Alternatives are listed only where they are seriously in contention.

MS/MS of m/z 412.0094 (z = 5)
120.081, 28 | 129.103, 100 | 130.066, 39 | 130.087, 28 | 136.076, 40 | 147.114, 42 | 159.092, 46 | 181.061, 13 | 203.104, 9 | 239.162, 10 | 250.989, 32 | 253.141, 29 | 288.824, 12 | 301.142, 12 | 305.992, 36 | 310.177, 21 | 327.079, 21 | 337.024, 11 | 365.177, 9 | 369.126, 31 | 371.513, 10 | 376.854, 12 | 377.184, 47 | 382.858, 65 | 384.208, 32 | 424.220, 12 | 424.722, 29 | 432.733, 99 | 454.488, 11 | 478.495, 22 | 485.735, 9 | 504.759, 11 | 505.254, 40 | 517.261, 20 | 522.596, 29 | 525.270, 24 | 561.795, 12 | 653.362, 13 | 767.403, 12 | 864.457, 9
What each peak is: 147.114 [y1 +K], 310.177 [y2 +Y], 525.270 [y4 +NT], 653.362 [y5 +K], 767.403 [y6 +N], 384.208 [y6++], 864.457 [y7 +P], 432.733 [y7++], 288.824 [y7+++], 129.103 [y1-H2O], 130.087 [y1-NH3], 424.220 [y7-NH3++], 517.261 [y8-NH3++], 120.081 [Imm-F], 136.076 [Imm-Y], 159.092 [Imm-W]
Candidate peptides:
* ENTKEEKFWPNKNTYK - 90%
Modifications: none
Elemental formula: C93H138N24O29
Error: +2.2 ppm
Share of listed intensity explained: 49%
Bond coverage: 6 of 15
Protein: Serpin B4 (SERPINB4, P48594)
Protein positions: 193-208
Organism: Homo sapiens
Residues whose order the peaks leave open: E1-W9, N13-T14

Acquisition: Species: Homo sapiens. Enzyme used for proteolysis: trypsin. Dissociation method: HCD.